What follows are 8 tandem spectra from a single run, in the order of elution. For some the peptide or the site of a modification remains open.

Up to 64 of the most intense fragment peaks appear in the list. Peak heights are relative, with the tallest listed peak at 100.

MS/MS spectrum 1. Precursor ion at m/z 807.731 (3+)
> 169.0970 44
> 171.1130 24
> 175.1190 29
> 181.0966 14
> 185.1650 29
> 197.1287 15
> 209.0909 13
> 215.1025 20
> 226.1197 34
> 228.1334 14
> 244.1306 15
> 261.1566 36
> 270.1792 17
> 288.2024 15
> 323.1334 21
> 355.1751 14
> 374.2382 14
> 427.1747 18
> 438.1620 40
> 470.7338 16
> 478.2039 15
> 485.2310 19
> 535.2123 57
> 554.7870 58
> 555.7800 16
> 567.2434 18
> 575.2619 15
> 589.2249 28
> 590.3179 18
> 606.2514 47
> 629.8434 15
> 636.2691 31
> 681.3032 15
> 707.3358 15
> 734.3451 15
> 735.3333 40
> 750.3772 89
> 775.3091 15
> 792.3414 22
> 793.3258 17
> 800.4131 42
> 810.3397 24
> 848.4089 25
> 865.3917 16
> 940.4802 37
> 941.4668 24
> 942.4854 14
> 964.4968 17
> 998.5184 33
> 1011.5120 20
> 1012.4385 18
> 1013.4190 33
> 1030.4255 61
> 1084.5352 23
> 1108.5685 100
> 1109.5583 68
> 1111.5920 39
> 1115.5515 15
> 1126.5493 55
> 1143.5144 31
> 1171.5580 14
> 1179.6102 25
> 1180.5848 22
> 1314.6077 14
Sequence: EPNDPAWYGLVAPAGT(-18.01)PDDVINK
Reliability: 40%
Competing matches: something else 60%
Peaks accounted for: 1108.5685 is y11, 1030.4255 is b9, 554.7870 is y11 2+, 535.2123 is b5-H2O, 606.2514 is b6-H2O, 169.0970 is int. PA, 800.4131 is y7, 438.1620 is b4-H2O, 940.4802 is y9, 261.1566 is y2, 226.1197 is int. PAG, 1013.4190 is b9-NH3, 1143.5144 is b10, 1179.6102 is y12, 171.1130 is int. GL, 810.3397 is b7, 792.3414 is b7-H2O, 323.1334 is b3-H2O, 215.1025 is int. DV, 1011.5120 is y10, 793.3258 is b7-NH3, 470.7338 is y9 2+, 575.2619 is int. PAWYG, 244.1306 is y2-NH3, 681.3032 is int. PNDPAW, 355.1751 is int. PAW, 374.2382 is y3, 181.0966 is int. T(-18.01)P, 228.1334 is int. IN, 209.0909 is b2-H2O

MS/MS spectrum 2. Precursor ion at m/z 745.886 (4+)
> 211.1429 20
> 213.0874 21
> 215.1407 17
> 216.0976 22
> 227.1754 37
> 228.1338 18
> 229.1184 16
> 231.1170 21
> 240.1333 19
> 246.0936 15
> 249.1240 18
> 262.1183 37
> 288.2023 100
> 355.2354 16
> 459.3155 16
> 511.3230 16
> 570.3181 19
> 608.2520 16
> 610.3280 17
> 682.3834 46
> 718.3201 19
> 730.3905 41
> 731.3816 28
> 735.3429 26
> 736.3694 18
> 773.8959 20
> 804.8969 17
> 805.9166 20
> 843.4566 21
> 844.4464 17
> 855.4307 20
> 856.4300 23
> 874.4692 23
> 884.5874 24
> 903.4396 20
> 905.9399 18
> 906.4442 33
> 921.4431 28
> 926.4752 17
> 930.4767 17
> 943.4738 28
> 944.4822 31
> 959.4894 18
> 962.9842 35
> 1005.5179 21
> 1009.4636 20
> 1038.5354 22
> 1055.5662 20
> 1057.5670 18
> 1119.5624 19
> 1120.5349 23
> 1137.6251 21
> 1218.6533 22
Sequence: LIQSQSTNAILTTFNEVNM(+15.99)KPVMDLR as its M+1 isotope
Reliability: 50%
Competing matches: LIQSQSTN(+0.98)AILTTFNEVNM(+15.99)KPVMDLR 25%; something else 25%
Peaks accounted for for the first candidate: 288.2023 is y2, 730.3905 is y6, 227.1754 is b2, 906.4442 is y15 2+ isotope, 944.4822 is b9 isotope, 943.4738 is b9, 1218.6533 is y10, 1005.5179 is y8, 855.4307 is y14 2+, 1055.5662 is y9-CH4SO, 1119.5624 is y9, 570.3181 is b5, 905.9399 is y15 2+, 804.8969 is y13 2+, 355.2354 is b3

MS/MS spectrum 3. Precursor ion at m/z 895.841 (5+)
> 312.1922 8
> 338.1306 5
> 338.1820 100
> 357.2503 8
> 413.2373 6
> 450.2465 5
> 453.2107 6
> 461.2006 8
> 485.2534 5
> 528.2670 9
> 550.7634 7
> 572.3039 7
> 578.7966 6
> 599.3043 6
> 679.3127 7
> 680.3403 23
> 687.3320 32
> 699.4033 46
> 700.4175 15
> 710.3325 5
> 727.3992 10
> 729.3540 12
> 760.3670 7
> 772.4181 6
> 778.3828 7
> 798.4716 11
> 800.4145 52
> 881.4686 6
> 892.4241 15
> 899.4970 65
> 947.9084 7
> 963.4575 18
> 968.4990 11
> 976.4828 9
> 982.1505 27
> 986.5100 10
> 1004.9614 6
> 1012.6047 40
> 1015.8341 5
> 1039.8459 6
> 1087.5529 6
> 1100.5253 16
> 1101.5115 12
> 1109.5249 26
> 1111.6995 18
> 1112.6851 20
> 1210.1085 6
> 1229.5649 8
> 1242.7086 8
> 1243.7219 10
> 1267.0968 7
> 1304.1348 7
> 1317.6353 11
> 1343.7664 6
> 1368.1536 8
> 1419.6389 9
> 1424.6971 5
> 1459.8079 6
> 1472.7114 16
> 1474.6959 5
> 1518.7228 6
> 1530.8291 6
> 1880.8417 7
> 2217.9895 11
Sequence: KADGSLDLVSTSNAATPLTTDAKPLLTC(+57.02)DVW(+3.99)EHAYYIDYR
Reliability: 90%
Bond coverage: 20 of 39
From protein: Superoxide dismutase (sodB, Q1LR01)
Residues: 129-168
Residues the ladder does not order: K1-L6, S12-A14, P17-K23, P24-L26, T27-D29, Y36-I37, Y39-R40
Peaks accounted for: 338.1820 is y2, 899.4970 is b9, 800.4145 is b8, 687.3320 is b7, 982.1505 is y24 3+, 1109.5249 is y17 2+, 680.3403 is b14 2+, 963.4575 is y7, 1472.7114 is y24 2+, 1100.5253 is y8, 892.4241 is y6, 729.3540 is y5, 968.4990 is b10-H2O, 2217.9895 is y17, 986.5100 is b10, 528.2670 is int. PLTTD, 1419.6389 is y10, 312.1922 is int. TPL, 1229.5649 is y9, 550.7634 is y8 2+, 572.3039 is b6, 947.9084 is y14 2+, 413.2373 is int. TPLT, 599.3043 is int. PLTTDA, 453.2107 is y3, 772.4181 is a8, 1087.5529 is b11, 1518.7228 is y11, 881.4686 is b9-H2O, 578.7966 is b12-H2O 2+, 1015.8341 is y25 3+, 485.2534 is b10-NH3 2+, 450.2465 is b9 2+, 710.3325 is y10 2+

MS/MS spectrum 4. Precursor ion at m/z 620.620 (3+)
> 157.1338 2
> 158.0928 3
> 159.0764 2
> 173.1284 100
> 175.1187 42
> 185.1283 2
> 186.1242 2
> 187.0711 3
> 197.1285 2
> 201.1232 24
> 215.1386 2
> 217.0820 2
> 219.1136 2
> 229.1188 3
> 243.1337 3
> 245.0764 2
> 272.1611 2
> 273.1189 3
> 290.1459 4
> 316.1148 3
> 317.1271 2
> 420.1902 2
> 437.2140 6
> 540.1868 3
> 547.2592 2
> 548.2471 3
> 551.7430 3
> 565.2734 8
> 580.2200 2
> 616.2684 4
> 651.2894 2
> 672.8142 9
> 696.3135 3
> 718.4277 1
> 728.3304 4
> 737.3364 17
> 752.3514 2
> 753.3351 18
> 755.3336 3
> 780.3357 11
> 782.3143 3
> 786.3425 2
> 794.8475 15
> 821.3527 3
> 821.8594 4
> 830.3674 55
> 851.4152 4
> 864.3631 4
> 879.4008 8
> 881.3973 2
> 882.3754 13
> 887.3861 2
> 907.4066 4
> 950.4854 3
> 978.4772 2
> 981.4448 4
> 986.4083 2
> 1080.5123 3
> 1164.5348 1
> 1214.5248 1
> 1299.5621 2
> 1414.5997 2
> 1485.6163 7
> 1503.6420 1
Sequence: SLADELEVVEGMQFDR plus a sodium ion in place of a proton (+21.982 Da), site not determined
Reliability: 90%
From protein: Chaperonin GroEL (groEL, Q1LQS4)
Residues: 182-197
Peaks accounted for: 173.1284 is a2, 830.3674 is y14 2+, 175.1187 is y1, 201.1232 is b2, 753.3351 is y6, 737.3364 is y12 2+, 794.8475 is y13 2+, 882.3754 is y7, 780.3357 is b7, 672.8142 is y11 2+, 879.4008 is b8, 565.2734 is y4, 437.2140 is y3, 821.8594 is y14-NH3 2+, 981.4448 is y8, 851.4152 is a8, 728.3304 is y12-H2O 2+, 616.2684 is y10 2+, 290.1459 is y2, 864.3631 is y7-H2O, 187.0711 is int. AD, 158.0928 is y1-NH3, 243.1337 is int. EL, 316.1148 is int. ADE, 950.4854 is a9, 1080.5123 is y9, 696.3135 is y5, 548.2471 is y4-NH3, 273.1189 is y2-NH3, 229.1188 is int. VE, 786.3425 is y13-NH3 2+, 245.0764 is int. DE, 215.1386 is int. EL-CO, 157.1338 is int. LA-CO, 978.4772 is b9, 217.0820 is int. DE-CO, 547.2592 is y4-H2O, 420.1902 is y3-NH3, 185.1283 is int. LA, 219.1136 is y3 2+, 159.0764 is int. AD-CO, 272.1611 is b3, 317.1271 is int. GMQ, 1164.5348 is b11

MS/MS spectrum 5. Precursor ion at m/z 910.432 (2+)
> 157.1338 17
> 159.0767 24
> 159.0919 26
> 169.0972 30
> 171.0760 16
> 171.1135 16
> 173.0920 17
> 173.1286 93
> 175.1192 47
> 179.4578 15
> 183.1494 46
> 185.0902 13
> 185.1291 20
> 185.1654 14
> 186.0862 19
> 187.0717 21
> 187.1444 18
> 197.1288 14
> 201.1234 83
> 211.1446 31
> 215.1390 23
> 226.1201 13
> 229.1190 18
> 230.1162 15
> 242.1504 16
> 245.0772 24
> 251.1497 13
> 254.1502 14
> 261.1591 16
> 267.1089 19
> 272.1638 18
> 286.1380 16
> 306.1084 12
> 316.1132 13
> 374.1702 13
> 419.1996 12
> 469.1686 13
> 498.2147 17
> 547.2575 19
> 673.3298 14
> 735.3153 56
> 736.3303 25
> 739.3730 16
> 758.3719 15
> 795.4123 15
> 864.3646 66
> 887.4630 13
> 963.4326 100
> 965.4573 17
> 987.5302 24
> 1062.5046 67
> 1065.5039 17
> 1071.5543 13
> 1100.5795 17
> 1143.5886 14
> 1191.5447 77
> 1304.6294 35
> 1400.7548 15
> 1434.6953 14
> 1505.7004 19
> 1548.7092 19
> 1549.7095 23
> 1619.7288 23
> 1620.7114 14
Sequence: SLADELEVVEGMQFD(-18.01)R
Reliability: 85%
Competing matches: something else 15%
Bond coverage: 12 of 15
From protein: Chaperonin GroEL (groEL, Q1LQS4)
Residues: 182-197
Residues the ladder does not order: S1-L2, D4-E5, G11-M12
Peaks accounted for: 963.4326 is y8, 173.1286 is a2, 201.1234 is b2, 1191.5447 is y10, 1062.5046 is y9, 864.3646 is y7, 735.3153 is y6, 175.1192 is y1, 1304.6294 is y11, 245.0772 is int. DE, 159.0767 is int. AD-CO, 1619.7288 is y14, 1549.7095 is b14 isotope, 187.0717 is int. AD, 185.1291 is int. LA, 547.2575 is y4, 1548.7092 is b14, 229.1190 is int. EV, 272.1638 is b3, 157.1338 is int. LA-CO, 498.2147 is b5-H2O, 286.1380 is int. VEG, 254.1502 is b3-H2O, 316.1132 is int. ADE, 419.1996 is y3

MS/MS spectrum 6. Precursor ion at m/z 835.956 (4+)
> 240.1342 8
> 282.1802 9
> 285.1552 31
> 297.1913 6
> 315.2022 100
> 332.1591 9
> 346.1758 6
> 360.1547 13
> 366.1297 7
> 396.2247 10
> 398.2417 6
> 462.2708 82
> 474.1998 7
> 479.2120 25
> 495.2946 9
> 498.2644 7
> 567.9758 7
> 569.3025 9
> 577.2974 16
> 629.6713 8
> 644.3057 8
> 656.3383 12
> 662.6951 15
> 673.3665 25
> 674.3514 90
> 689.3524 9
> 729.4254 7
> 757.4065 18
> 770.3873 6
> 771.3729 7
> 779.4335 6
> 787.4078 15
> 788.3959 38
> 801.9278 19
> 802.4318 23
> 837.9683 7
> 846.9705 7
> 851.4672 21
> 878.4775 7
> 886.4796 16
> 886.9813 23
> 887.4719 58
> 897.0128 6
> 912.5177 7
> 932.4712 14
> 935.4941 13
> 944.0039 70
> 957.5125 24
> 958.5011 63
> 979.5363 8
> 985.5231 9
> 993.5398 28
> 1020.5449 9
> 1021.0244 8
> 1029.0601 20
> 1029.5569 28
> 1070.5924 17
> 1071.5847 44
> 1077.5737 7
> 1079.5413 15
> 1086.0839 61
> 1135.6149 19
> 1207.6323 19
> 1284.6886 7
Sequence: LSYDPIKDFKPIANVANVANVIAVNPN(+0.98)FPAK
Reliability: 98%
Bond coverage: 20 of 30
From protein: Extra-cytoplasmic Solute Receptor protein (bug, Q1LR19)
Residues: 109-139
Residues the ladder does not order: L1-D4, P5-I6, K7-D8, P11-N14, P29-K31
Peaks accounted for: 315.2022 is y3, 674.3514 is y6, 462.2708 is y4, 944.0039 is b17 2+, 958.5011 is y9, 1086.0839 is b20 2+, 887.4719 is y8, 1071.5847 is y10, 788.3959 is y7, 285.1552 is int. ANV, 1029.5569 is b19 2+ isotope, 993.5398 is b18 2+, 479.2120 is b4, 802.4318 is b14 2+ isotope, 886.9813 is b16 2+, 851.4672 is b15 2+, 1029.0601 is b19 2+, 801.9278 is b14 2+, 1135.6149 is b21 2+, 1207.6323 is b10, 757.4065 is b21 3+, 577.2974 is y5, 662.6951 is b18 3+, 1079.5413 is b9, 932.4712 is b8, 360.1547 is int. PN(+0.98)F, 935.4941 is b17-NH3 2+, 396.2247 is int. PIAN, 495.2946 is int. PIANV, 689.3524 is b6, 1020.5449 is b19-NH3 2+, 282.1802 is int. PIA, 629.6713 is b17 3+, 1077.5737 is b20-NH3 2+, 878.4775 is b16-NH3 2+, 1284.6886 is y12, 474.1998 is int. NPN(+0.98)F, 366.1297 is int. SYD, 729.4254 is int. PIKDFK, 771.3729 is y7-NH3, 567.9758 is b15 3+, 297.1913 is y3-H2O, 398.2417 is int. IANV, 346.1758 is b3-H2O

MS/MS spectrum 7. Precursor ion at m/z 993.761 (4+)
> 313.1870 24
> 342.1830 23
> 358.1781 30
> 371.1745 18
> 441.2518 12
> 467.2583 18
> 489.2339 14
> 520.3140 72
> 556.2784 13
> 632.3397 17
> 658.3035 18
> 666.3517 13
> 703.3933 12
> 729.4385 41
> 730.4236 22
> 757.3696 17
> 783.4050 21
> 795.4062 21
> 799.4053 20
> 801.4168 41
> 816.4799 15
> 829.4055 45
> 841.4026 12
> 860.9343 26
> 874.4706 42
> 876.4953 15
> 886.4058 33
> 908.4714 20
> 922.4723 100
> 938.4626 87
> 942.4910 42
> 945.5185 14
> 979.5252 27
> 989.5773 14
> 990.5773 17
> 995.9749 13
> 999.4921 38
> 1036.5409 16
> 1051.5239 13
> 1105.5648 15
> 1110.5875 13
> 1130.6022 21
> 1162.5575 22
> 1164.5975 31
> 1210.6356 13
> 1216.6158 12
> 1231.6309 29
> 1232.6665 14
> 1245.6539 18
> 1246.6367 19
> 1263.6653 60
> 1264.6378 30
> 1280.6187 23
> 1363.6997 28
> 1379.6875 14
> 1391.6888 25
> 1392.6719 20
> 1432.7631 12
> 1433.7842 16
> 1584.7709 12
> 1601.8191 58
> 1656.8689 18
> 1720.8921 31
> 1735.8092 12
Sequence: (+57.02)-VVGGQC(+57.02)VELYPDKPIYDIPAVPIC(+57.02)TGQELTDNLLK
Reliability: 35%
Competing matches: something else 65%
Peaks accounted for: 938.4626 is b16 2+, 1601.8191 is y14, 801.4168 is y14 2+, 999.4921 is b9, 886.4058 is b8, 1231.6309 is y11, 1391.6888 is y12, 313.1870 is b3, 1162.5575 is b10, 1130.6022 is y10, 371.1745 is int. PIC(+57.02), 658.3035 is b6, 757.3696 is b7, 1105.5648 is y29 3+, 816.4799 is y7, 945.5185 is y8, 489.2339 is int. LYPD, 995.9749 is b17 2+, 1584.7709 is y14-NH3, 703.3933 is y6

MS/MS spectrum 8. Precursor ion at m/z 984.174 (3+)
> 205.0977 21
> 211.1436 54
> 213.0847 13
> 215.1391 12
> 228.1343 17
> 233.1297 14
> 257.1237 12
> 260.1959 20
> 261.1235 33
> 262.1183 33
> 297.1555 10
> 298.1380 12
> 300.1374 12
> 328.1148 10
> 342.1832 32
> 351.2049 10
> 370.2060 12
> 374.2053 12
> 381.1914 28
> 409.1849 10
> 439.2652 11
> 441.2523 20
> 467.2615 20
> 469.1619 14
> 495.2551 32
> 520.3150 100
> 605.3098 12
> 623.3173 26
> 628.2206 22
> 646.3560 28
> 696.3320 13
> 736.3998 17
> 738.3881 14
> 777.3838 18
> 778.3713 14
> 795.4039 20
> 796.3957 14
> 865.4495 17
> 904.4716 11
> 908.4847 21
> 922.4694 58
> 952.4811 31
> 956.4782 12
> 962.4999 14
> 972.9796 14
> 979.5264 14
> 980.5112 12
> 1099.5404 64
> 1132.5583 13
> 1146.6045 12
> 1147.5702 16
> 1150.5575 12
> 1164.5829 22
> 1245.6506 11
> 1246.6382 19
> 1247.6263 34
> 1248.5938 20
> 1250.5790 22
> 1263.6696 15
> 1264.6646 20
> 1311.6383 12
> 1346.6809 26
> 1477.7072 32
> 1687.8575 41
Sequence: GAGPALNDVLAGQVPIMVDN(-17.03)LPSSMPYIK
Reliability: 70%
Competing matches: something else 30%
Peaks accounted for: 520.3150 is y4, 922.4694 is y8, 1687.8575 is y15, 1477.7072 is y13, 342.1832 is int. PIM, 1346.6809 is y12, 1164.5829 is b13, 908.4847 is b10, 260.1959 is y2, 441.2523 is int. VPIM, 795.4039 is b9, 1264.6646 is b14 isotope, 467.2615 is b6, 1246.6382 is b14-NH3, 777.3838 is b9-H2O, 1147.5702 is b13-NH3, 1263.6696 is b14, 962.4999 is b11-NH3, 738.3881 is y6, 778.3713 is b9-NH3, 979.5264 is b11, 1132.5583 is y10, 696.3320 is b8, 257.1237 is int. AGQ, 370.2060 is int. LAGQ, 374.2053 is int. PYI, 1146.6045 is b13-H2O, 904.4716 is y8-H2O, 1245.6506 is b14-H2O, 439.2652 is a6, 297.1555 is int. AGPA

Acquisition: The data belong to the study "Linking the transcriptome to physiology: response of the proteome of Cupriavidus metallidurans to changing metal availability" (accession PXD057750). In terms of species, the sample is from Cupriavidus metallidurans CH34. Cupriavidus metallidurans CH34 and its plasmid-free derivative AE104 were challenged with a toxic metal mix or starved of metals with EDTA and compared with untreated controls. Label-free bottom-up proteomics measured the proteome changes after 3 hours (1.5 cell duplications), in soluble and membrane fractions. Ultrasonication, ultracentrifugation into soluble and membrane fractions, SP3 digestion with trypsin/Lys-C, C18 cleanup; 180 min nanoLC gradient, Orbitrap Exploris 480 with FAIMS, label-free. Conditions of this sample: medium: Tris-buffered mineral salt medium with sodium gluconate. Peptides were generated by digestion with trypsin. Acquired on Orbitrap Exploris 480 with HCD.